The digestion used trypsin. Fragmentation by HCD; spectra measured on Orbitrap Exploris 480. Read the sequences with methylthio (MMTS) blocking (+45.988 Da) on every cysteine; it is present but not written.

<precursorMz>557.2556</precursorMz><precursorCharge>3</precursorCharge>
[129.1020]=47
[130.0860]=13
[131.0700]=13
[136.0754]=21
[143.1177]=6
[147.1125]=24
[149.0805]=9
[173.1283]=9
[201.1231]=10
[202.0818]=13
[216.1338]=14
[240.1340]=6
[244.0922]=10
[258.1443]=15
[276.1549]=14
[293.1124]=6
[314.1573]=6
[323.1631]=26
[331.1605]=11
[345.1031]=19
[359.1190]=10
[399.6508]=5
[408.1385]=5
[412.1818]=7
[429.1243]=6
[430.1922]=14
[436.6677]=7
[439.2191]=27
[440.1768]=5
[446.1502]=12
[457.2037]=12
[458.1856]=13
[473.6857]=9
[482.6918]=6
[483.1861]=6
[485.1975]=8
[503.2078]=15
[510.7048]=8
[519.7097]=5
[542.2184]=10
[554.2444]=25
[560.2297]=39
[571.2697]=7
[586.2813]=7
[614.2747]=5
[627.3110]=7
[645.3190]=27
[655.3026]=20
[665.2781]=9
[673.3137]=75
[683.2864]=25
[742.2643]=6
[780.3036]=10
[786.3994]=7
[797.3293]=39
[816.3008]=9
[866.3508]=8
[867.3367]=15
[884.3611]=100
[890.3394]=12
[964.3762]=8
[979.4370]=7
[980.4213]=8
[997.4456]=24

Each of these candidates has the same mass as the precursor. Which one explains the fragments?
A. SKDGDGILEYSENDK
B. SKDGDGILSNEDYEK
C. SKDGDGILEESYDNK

B.

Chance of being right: 99%
Matched peaks: y1-H2O 129.1020, y1-NH3 130.0860, imm Y 136.0754, y1 147.1125, internal LS-CO 173.1283, internal LS 201.1231, internal SN 202.0818, b2 216.1338, internal NE 244.0922, y2-H2O 258.1443, y2 276.1549, internal YE 293.1124, b3 331.1605, internal DGDG 345.1031, internal NED 359.1190, internal EDY 408.1385, y3 439.2191, internal SNED 446.1502, b5-H2O 485.1975, b5 503.2078, b6-H2O 542.2184, y4 554.2444, b6 560.2297, a7 645.3190, b7-H2O 655.3026, y5-H2O 665.2781, b7 673.3137, y5 683.2864, y6-NH3 780.3036, b8 786.3994, y6 797.3293, y7-H2O 866.3508, y7-NH3 867.3367, y7 884.3611, y8-H2O 979.4370, y8-NH3 980.4213, y8 997.4456